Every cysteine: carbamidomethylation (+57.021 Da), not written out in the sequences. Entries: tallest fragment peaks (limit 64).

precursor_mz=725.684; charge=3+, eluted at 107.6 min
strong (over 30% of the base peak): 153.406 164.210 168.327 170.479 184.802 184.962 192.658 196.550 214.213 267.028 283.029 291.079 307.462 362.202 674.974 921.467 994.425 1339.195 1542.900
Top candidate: YSGHETATFIFPSVEFSQK
Reliability: toss-up
Fragment annotation:
362.20 → y3
921.47 → y8
994.43 → b9

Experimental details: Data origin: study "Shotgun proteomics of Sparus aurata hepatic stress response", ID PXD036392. The specimen is from Sparus aurata. Experimental condition: material: liver; trial: net handling; time: 45 days. Proteins were cut into peptides with trypsin. Run on Q Exactive.